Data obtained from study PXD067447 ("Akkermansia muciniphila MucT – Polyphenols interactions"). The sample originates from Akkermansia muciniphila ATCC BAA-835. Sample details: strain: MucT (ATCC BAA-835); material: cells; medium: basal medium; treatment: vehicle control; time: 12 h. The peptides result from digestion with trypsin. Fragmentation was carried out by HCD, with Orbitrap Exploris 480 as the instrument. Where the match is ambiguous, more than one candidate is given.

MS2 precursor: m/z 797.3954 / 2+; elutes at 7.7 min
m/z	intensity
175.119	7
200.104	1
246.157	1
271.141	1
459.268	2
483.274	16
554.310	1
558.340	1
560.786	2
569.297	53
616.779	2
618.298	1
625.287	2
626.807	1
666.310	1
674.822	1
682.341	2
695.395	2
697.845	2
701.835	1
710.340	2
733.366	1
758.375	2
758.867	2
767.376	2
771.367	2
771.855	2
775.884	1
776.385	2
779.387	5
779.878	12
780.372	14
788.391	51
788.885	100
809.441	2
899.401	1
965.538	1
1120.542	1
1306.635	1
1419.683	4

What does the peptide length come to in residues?
The peptide has 15 residues.

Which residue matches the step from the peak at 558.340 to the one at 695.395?
The residue matching the gap of 137.055 is histidine (H), residue mass 137.059.

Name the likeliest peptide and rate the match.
{"QAAADGDRNHVNVAR": "99%"}

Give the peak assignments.
175.119 (y1), 246.157 (y2), 459.268 (y4), 558.340 (y5), 695.395 (y6), 809.441 (y7), 965.538 (y8), 483.274 (y8++), 569.297 (y10++), 626.807 (y11++), 697.845 (y13++), 733.366 (y14++), 200.104 (b2), 271.141 (b3), 899.401 (b9), 625.287 (b12++), 674.822 (b13++), 1419.683 (b14), 710.340 (b14++), 560.786 (y10-NH3++), 618.298 (y11-NH3++), 1306.635 (y12-NH3), 616.779 (b12-NH3++), 666.310 (b13-NH3++), 701.835 (b14-NH3++), 788.391 (prec-H2O++), 788.885 (prec-NH3++)